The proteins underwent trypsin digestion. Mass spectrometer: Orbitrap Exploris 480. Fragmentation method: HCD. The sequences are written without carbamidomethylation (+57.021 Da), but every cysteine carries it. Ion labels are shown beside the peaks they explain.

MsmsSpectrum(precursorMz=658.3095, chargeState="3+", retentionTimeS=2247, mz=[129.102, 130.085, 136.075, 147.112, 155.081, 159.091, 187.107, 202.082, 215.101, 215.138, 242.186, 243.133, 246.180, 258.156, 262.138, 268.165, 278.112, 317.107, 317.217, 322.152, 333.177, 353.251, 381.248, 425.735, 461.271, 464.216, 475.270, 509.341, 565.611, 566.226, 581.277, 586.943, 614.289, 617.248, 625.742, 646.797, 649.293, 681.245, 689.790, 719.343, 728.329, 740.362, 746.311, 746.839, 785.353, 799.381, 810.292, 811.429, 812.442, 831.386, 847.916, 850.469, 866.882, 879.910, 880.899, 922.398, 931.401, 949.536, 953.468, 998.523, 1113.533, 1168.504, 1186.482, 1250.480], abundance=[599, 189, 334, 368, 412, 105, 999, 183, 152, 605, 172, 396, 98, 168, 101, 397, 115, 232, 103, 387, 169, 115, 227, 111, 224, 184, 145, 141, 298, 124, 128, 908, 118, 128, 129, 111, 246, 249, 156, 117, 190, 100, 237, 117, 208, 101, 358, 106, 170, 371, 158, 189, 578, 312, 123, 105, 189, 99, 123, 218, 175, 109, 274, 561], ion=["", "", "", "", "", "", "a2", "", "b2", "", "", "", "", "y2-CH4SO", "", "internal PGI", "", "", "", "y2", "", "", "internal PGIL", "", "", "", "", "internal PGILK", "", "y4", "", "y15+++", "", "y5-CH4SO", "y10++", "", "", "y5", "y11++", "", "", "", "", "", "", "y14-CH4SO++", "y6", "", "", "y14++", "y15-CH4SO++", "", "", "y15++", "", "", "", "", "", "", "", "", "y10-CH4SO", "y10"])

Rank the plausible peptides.
DVPGILKPDEVEDEDM(ox)R, near certain, 99%